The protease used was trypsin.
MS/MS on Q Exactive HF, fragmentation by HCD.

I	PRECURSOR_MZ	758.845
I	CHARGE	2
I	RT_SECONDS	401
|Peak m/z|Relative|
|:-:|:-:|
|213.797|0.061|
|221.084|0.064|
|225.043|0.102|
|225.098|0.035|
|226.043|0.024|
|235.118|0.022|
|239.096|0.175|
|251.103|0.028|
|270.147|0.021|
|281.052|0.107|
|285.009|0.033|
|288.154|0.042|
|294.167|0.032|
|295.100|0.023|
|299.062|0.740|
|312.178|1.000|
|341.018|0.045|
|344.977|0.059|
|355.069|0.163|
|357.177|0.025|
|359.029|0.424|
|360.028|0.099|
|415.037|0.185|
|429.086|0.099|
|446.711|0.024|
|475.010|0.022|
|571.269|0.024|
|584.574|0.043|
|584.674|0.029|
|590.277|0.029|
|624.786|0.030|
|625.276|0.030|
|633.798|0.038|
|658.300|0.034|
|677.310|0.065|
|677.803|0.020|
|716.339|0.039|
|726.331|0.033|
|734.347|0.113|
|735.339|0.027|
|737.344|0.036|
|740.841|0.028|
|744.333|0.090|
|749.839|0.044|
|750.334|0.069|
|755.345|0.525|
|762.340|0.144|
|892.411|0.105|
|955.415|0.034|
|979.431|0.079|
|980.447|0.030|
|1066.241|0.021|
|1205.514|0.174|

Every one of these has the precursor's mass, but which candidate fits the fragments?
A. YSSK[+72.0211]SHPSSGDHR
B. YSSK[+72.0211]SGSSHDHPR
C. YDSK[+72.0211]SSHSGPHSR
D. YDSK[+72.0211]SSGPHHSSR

A, i.e. YSSK[+72.0211]SHPSSGDHR.

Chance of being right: 85%
Interpreted peaks: 312.18 [y2] | 571.27 [y5] | 658.30 [y6] | 755.35 [y7] | 892.41 [y8] | 446.71 [y8 2+] | 979.43 [y9] | 590.28 [y10 2+] | 633.80 [y11 2+] | 677.31 [y12 2+] | 251.10 [b2] | 625.28 [b5] | 762.34 [b6] | 1205.51 [b11] | 294.17 [y2-H2O] | 737.34 [y7-H2O] | 624.79 [y11-H2O 2+] | 744.33 [b6-H2O] | 734.35 [a6] | 749.84 [precursor-H2O 2+] | 750.33 [precursor-NH3 2+] | 225.10 [internal-SH] | 235.12 [internal-HP] | 270.15 [internal-SK[+72.0211]-H2O] | 288.15 [internal-SK[+72.0211]]